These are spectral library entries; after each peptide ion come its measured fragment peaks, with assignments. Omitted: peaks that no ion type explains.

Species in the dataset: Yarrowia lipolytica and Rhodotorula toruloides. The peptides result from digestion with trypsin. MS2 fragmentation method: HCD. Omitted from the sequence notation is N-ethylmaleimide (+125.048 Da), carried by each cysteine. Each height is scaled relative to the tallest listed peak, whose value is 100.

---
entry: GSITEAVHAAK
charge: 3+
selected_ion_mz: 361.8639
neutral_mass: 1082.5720
mass: [110.070, 117.065, 129.101, 130.085, 145.060, 147.112, 187.143, 203.101, 209.102, 215.138, 218.149, 231.096, 240.133, 289.186, 298.677, 302.134, 308.171, 354.194, 379.208, 404.718, 413.724, 426.245, 525.314, 596.350, 725.393, 826.440]
relInt: [24, 21, 16, 12, 16, 17, 16, 70, 22, 9, 9, 41, 11, 24, 10, 14, 24, 29, 23, 8, 38, 45, 25, 100, 40, 31]
ion: ["imm(H)", "a2", "y1-H2O", "y1-NH3", "b2", "y1", "internal-IT-CO", "internal-TE-CO", "internal-HA", "internal-IT", "y2", "internal-TE", "b3-H2O", "y3", "y6 2+", "internal-TEA", "internal-AVH", "y7-H2O 2+", "internal-AVHA", "y8-H2O 2+", "y8 2+", "y4", "y5", "y6", "y7", "y8"]
Posterior probability: 99%

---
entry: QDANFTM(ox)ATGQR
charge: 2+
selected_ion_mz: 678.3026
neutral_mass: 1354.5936
mass: [175.119, 244.091, 297.115, 315.130, 360.198, 412.144, 461.246, 532.285, 559.212, 669.296, 716.368, 780.365, 863.431, 927.429, 1041.476]
relInt: [8, 19, 10, 11, 15, 18, 13, 20, 19, 100, 24, 41, 11, 22, 19]
ion: ["y1", "b2", "b3-H2O", "b3", "y3", "b4-NH3", "y4", "y5", "b5-NH3", "parent-H2O 2+", "y7-CH4SO", "y7", "y8-CH4SO", "y8", "y9"]
Posterior probability: 99%